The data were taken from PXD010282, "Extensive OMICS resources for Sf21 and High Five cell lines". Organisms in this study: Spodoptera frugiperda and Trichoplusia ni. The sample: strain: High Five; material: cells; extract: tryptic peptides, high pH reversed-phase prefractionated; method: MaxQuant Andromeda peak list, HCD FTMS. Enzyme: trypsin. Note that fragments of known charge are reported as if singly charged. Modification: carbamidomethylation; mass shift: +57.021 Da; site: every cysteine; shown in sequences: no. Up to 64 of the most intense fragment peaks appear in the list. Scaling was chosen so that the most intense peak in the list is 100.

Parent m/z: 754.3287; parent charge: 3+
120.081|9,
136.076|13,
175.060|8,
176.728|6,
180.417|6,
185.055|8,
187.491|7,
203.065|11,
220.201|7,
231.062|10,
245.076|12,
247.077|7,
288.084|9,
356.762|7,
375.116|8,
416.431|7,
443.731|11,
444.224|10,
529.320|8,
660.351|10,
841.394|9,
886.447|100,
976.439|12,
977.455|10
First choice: DDGSFYEFGEDIPEMPERK (prob. 90%)
Mods: none
Molecular formula: C99H141N23O36S
Matched intensity: 63%
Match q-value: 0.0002
Order not fixed by the main ion series: F5-I12, P13-E14, M15-K19
Fragment assignments:
F immonium	120.081
Y immonium	136.076
a2	203.065
b2	231.062
int. ED	245.076
b3	288.084
b4	375.116
y7²⁺	443.731
y5	660.351
y7	886.447